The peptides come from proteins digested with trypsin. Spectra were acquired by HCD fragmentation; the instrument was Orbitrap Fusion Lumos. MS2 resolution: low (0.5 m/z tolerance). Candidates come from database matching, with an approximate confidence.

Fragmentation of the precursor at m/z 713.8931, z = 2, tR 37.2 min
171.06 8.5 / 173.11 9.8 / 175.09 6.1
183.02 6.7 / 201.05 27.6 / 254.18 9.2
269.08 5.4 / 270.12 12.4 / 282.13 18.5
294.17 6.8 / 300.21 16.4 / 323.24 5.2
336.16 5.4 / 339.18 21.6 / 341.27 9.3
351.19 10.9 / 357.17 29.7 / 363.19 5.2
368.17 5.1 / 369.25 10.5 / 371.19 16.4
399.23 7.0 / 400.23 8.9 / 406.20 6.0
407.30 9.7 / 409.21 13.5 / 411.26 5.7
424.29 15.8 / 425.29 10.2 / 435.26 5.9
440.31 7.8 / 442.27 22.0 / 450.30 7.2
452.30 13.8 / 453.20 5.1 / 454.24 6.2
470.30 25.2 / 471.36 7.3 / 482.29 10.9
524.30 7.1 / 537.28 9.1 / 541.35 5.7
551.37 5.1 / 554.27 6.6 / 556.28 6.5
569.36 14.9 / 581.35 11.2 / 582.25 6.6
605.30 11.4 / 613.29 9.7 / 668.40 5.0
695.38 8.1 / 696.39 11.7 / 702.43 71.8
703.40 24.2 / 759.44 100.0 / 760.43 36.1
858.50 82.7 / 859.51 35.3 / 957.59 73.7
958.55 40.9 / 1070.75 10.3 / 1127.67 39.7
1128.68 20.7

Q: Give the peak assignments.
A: 409.21 y3 +MMK | 605.30 y5 +PV | 702.43 y6 +P | 759.44 y7 +G | 858.50 y8 +V | 957.59 y9 +V | 1070.75 y10 +I | 1127.67 y11 +G | 201.05 b2 +EA | 300.21 b3 +V | 357.17 b4 +G | 470.30 b5 +I | 569.36 b6 +V | 668.40 b7 +V | 183.02 b2-H2O | 282.13 b3-H2O | 339.18 b4-H2O | 452.30 b5-H2O | 551.37 b6-H2O | 173.11 a2 | 442.27 a5 | 541.35 a6 | 453.20 b5-H2O isotope | 471.36 b5 isotope | 703.40 y6 isotope | 760.43 y7 isotope | 859.51 y8 isotope | 958.55 y9 isotope | 1128.68 y11 isotope

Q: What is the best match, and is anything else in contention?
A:
1) EAVGIVVGPPVMMK, 0.99

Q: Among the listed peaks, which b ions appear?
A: b2, b3, b4, b5, b6 and b7.

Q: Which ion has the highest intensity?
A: You are looking at y7 at m/z 759.44, which corresponds to the last 7 residues (GPPVMMK), charge 1+.